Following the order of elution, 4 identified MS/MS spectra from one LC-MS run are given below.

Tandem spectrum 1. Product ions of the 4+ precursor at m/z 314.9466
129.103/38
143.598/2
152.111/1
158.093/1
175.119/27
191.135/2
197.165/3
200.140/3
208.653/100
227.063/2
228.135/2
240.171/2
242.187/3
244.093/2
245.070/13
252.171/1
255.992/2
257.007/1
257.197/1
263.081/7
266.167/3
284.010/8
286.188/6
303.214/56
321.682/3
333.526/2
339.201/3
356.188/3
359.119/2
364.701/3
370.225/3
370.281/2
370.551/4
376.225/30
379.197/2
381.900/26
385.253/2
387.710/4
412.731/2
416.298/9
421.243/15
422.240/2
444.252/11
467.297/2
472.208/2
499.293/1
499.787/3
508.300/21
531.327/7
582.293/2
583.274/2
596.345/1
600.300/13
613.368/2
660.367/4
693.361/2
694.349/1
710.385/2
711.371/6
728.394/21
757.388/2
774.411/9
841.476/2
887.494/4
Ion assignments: y1+ = 175.12; y2+ = 303.21; y2++ = 152.11; y3+ = 416.30; y3++ = 208.65; y4+ = 531.33; y4++ = 266.17; y5+ = 660.37; y6+ = 774.41; y6++ = 387.71; y7+ = 887.49; y7++ = 444.25; y8++ = 508.30; y8+++ = 339.20; y9+++ = 381.90; b2+ = 242.19; b3+ = 370.28; b7+ = 841.48; b7++ = 421.24; y1-NH3+ = 158.09; y2-NH3+ = 286.19; y2-NH3++ = 143.60; y3-NH3++ = 200.14; y5-H2O++ = 321.68; y6-NH3+ = 757.39; y6-NH3++ = 379.20; y8-H2O++ = 499.29; y8-NH3++ = 499.79; b7-NH3++ = 412.73; LN internal = 228.14; NE internal = 244.09; KK internal = 257.20; NED internal = 359.12; LNED internal = 472.21
Matches:
#1 IKKLNEDLKR [confident, 99%]

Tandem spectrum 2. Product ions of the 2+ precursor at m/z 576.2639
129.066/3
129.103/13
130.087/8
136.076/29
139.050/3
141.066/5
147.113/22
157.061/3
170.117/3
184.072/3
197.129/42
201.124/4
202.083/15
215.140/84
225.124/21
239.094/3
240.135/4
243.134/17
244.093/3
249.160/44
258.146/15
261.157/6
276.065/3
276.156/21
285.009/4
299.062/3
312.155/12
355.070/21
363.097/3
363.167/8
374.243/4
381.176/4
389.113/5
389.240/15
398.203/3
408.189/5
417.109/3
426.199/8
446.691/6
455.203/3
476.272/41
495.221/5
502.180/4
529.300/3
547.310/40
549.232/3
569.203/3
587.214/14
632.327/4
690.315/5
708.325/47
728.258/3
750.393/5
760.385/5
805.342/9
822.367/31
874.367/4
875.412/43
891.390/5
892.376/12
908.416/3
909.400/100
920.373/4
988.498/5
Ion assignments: y1+ = 147.11; y2+ = 276.16; y3+ = 389.24; y4+ = 476.27; y5+ = 547.31; y7+ = 822.37; y8+ = 909.40; y8++ = 455.20; b2+ = 243.13; y1-H2O+ = 129.10; y1-NH3+ = 130.09; y2-H2O+ = 258.15; y5-H2O+ = 529.30; y6-NH3+ = 690.32; y7-NH3+ = 805.34; y8-H2O+ = 891.39; y8-NH3+ = 892.38; y8-NH3++ = 446.69; b2-H2O+ = 225.12; b3-H2O+ = 312.16; b5-H2O+ = 587.21; a2+ = 215.14; LS internal = 201.12; N[+0.9840]C[+57.0215] internal = 276.07; SN[+0.9840]C[+57.0215] internal = 363.10
Matches:
#1 ELSN[+0.9840]C[+57.0215]ASLEK [confident, 99%]

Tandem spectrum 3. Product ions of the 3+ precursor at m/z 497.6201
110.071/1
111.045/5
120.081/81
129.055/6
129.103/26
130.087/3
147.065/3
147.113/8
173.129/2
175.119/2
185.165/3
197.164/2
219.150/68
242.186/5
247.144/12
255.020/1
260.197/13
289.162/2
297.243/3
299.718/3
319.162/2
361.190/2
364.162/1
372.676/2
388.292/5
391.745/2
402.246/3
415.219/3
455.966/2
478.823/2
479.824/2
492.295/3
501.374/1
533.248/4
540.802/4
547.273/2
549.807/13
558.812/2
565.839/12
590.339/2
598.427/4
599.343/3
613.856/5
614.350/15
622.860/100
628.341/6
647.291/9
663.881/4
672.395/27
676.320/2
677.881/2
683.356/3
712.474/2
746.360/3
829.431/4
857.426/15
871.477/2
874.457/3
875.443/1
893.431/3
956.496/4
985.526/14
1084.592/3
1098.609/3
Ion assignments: y1+ = 147.11; y2+ = 260.20; y3+ = 388.29; y4+ = 501.37; y5+ = 598.43; y5++ = 299.72; y6+ = 712.47; y9++ = 565.84; y10++ = 622.86; y11++ = 672.40; b2+ = 247.14; b3+ = 361.19; b7+ = 893.43; y1-H2O+ = 129.10; y1-NH3+ = 130.09; y2-H2O+ = 242.19; y10-H2O++ = 613.86; y10-NH3++ = 614.35; a2+ = 219.15; NFRD internal = 533.25; imm. F = 120.08
Matches:
#1 FVNFRDNPLKLK [confident, 99%]

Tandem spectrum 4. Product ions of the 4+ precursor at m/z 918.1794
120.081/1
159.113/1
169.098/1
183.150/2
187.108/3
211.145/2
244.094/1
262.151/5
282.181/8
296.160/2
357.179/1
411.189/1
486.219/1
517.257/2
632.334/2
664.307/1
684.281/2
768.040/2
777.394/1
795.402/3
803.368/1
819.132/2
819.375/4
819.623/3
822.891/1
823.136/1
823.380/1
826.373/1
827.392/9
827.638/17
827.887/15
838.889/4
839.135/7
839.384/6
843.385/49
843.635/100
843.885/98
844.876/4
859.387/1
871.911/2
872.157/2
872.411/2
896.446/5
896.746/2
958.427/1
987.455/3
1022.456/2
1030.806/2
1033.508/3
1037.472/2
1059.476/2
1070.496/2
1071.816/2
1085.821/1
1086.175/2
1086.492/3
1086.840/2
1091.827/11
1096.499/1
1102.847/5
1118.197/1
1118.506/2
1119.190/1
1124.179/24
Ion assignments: y2+ = 262.15; y5+ = 632.33; y6+ = 795.40; y7+ = 896.45; y8+ = 1033.51; y8++ = 517.26; y10++ = 664.31; y24+++ = 987.46; y26+++ = 1059.48; y27+++ = 1091.83; y28+++ = 1124.18; y28++++ = 843.39; b2+ = 187.11; y6-H2O+ = 777.39; b2-H2O+ = 169.10; b3-H2O+ = 282.18; b15-H2O++ = 819.38; a2+ = 159.11; imm. F = 120.08; y28++++ 13C = 843.64; y28++++ 13C2 = 843.89
Matches:
#1 VSLPPSEGTDEEEERELFGLQFM[+15.9949]HTYIQESR [probable, 90%]

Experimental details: Sample source (organism): Homo sapiens. Proteins were cut into peptides with trypsin. Fragmentation | HCD.